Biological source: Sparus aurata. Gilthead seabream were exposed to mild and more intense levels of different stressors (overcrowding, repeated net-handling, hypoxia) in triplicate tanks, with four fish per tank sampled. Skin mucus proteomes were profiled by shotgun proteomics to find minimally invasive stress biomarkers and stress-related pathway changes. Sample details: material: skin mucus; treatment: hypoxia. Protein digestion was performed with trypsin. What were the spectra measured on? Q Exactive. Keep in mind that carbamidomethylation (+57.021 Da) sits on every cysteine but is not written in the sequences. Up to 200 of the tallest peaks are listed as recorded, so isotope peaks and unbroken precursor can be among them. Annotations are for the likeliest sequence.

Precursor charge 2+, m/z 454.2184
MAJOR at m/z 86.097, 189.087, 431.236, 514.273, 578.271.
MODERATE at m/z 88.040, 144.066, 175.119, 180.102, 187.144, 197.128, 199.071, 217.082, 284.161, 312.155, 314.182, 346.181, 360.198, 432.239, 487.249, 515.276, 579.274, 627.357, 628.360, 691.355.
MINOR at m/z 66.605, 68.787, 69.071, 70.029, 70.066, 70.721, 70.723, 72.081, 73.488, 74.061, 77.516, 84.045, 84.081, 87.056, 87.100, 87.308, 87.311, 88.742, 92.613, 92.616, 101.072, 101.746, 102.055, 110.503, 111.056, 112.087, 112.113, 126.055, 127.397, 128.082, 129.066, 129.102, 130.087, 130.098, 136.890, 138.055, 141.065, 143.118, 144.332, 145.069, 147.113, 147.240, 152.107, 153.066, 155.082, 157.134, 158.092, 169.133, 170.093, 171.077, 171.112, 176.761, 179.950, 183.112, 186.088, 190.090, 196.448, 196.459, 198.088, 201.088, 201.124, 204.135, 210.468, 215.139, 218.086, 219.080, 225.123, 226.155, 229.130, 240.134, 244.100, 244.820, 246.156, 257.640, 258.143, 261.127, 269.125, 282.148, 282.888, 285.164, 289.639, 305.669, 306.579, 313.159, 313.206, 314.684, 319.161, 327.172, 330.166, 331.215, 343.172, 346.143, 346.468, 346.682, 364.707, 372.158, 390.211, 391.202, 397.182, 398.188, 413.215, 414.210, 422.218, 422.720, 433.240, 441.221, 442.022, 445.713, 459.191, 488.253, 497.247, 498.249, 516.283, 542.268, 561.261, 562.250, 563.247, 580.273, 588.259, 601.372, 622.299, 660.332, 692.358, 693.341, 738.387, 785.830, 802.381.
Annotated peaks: 175.12 -> y1 +R; 246.16 -> y2 +A; 360.20 -> y3 +N; 431.24 -> y4 +A; 578.27 -> y5 +M[Oxidation]; 289.64 -> y5²⁺; 691.36 -> y6 +I; 346.18 -> y6²⁺; 217.08 -> b2 +DT; 330.17 -> b3 +I; 158.09 -> y1-NH3; 229.13 -> y2-NH3; 343.17 -> y3-NH3; 414.21 -> y4-NH3; 514.27 -> y5-CH4SO; 257.64 -> y5-CH4SO²⁺; 627.36 -> y6-CH4SO; 314.18 -> y6-CH4SO²⁺; 199.07 -> b2-H2O; 312.16 -> b3-H2O; 459.19 -> b4-H2O; 88.04 -> a1; 189.09 -> a2; 422.22 -> parent-CH4SO²⁺; 186.09 -> internal AN; 187.14 -> internal TI-CO; 197.13 -> internal TI-H2O; 215.14 -> internal TI; 219.08 -> internal M[Oxidation]A; 261.13 -> internal IM[Oxidation]; 74.06 -> imm T; 86.10 -> imm L/I; 87.06 -> imm N; 112.09 -> imm R-NH3; 87.10 -> imm L/I M+1; 190.09 -> a2 M+1; 218.09 -> b2 M+1; 258.14 -> y5-CH4SO²⁺ M+1; 313.16 -> b3-H2O M+1; 314.68 -> y6-CH4SO²⁺ M+1; 346.68 -> y6²⁺ M+1; 422.72 -> parent-CH4SO²⁺ M+1; 432.24 -> y4 M+1; 433.24 -> y4 M+2; 515.28 -> y5-CH4SO M+1; 516.28 -> y5-CH4SO M+2; 579.27 -> y5 M+1; 580.27 -> y5 M+2; 628.36 -> y6-CH4SO M+1; 692.36 -> y6 M+1
Possible identities:
* DTIM[Oxidation]ANAR, probability 99%
Modified residues: oxidation on M4 | Chemical formula: C35H62N12O14S | Intensity explained: 72% | Bonds covered: 6 of 7 | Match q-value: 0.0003 | Protein: Glucosamine-6-phosphate isomerase (GNPDA1, A0A671WXN5) | Organism: Sparus aurata | Measured neutral mass: 906.422 Da | Stretches of unproven order: D1-T2